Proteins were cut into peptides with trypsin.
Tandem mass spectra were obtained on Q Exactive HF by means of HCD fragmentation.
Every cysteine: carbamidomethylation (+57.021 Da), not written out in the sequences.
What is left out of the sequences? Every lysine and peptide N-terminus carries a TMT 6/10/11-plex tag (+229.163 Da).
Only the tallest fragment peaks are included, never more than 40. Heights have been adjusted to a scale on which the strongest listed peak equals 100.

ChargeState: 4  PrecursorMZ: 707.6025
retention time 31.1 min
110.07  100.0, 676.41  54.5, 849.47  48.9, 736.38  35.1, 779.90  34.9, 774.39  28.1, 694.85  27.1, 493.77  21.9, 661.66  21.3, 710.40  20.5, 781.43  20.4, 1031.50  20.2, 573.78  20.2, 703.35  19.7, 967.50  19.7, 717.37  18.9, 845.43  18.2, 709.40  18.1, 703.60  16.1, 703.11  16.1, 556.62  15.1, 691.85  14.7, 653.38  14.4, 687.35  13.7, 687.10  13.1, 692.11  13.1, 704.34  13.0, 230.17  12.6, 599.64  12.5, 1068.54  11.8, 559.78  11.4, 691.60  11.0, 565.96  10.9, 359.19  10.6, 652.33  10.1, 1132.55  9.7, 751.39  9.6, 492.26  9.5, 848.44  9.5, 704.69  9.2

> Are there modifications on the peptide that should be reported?
Yes, the following: oxidation on M22.

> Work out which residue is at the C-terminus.
R, that is, arginine.

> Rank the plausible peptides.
{"YQSAGLHCLELGHTGEAGPQAM[Oxidation]VR": 0.99}

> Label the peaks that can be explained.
[(492.26, "y(4)"), (717.37, "y(6)"), (359.19, "y(6)²⁺"), (774.39, "y(7)"), (845.43, "y(8)"), (1031.50, "y(10)"), (1132.55, "y(11)"), (736.38, "b(5)"), (849.47, "b(6)"), (493.77, "b(7)²⁺"), (573.78, "b(8)²⁺"), (694.85, "b(10)²⁺"), (751.39, "b(11)²⁺"), (779.90, "b(12)²⁺"), (848.44, "b(13)²⁺"), (565.96, "b(13)³⁺"), (599.64, "b(14)³⁺"), (661.66, "b(16)³⁺"), (704.34, "b(18)³⁺"), (653.38, "y(6)-CH4SO"), (781.43, "y(8)-CH4SO"), (967.50, "y(10)-CH4SO"), (1068.54, "y(11)-CH4SO"), (691.60, "prec-CH4SO⁴⁺"), (703.11, "prec-H2O⁴⁺"), (703.35, "prec-NH3⁴⁺"), (110.07, "imm. H"), (230.17, "cleaved tag"), (691.85, "prec-CH4SO⁴⁺ iso1"), (692.11, "prec-CH4SO⁴⁺ iso2"), (703.60, "prec-NH3⁴⁺ iso1")]

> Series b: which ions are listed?
b5, b6, b7, b8, b10, b11, b12, b13, b14, b16 and b18.